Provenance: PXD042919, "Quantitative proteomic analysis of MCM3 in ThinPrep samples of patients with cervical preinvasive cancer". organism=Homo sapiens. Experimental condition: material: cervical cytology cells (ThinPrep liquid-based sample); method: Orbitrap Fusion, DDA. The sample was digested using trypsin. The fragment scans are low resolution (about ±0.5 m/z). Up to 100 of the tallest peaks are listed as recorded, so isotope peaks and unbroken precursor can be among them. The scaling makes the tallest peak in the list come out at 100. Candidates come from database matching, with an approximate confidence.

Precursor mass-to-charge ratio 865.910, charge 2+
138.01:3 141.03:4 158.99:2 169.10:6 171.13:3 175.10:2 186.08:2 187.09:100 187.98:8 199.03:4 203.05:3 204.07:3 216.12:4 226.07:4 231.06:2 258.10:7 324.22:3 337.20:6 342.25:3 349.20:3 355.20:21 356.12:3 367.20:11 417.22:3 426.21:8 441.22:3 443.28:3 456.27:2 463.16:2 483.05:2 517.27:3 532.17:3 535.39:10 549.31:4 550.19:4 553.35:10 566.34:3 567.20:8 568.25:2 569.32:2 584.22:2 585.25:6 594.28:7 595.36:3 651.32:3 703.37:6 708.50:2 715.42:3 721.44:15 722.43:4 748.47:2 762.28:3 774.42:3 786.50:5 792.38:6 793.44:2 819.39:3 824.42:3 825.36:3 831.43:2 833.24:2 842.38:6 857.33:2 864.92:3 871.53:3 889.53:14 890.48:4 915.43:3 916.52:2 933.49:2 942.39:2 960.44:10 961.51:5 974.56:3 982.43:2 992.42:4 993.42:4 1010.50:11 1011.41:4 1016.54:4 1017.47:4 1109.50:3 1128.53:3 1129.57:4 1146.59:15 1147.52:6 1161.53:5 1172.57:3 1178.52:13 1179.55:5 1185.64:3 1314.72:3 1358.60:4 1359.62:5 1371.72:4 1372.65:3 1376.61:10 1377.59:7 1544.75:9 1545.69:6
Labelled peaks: 169.10 -> y2-H2O, 187.09 -> y2, 204.07 -> a3, 258.10 -> y3, 337.20 -> y4-H2O, 342.25 -> b4-H2O, 355.20 -> y4, 356.12 -> y4 isotope, 417.22 -> b5, 456.27 -> y5, 535.39 -> y6-H2O, 553.35 -> y6, 567.20 -> b7-H2O, 585.25 -> b7, 703.37 -> y8-H2O, 721.44 -> y8, 722.43 -> y8 isotope, 774.42 -> y9-H2O, 792.38 -> y9, 793.44 -> y9 isotope, 824.42 -> b9-H2O, 842.38 -> b9, 871.53 -> y10-H2O, 889.53 -> y10, 890.48 -> y10 isotope, 982.43 -> a11, 992.42 -> b11-H2O, 1010.50 -> b11, 1011.41 -> b11 isotope, 1128.53 -> y12-H2O, 1146.59 -> y12, 1147.52 -> y12 isotope, 1161.53 -> b13-NH3, 1178.52 -> b13, 1179.55 -> b13 isotope, 1314.72 -> y14, 1358.60 -> b15-H2O, 1359.62 -> b15-NH3, 1371.72 -> y15, 1372.65 -> y15 isotope, 1376.61 -> b15, 1377.59 -> b15 isotope, 1544.75 -> b17, 1545.69 -> b17 isotope
Candidate peptides:
#1 GSSQGPAPC(cam)PAPAPTPAPA | 0.99
Calculated mass: 1729.8094 Da | Backbone bonds with an ion: 11 of 18 | Precursor neutral mass: 1729.805 Da | Specificity: one end was not made by the enzyme | Stretches of unproven order: G1-Q4, P6-A7, P8-C9, P12-A13, P18-A19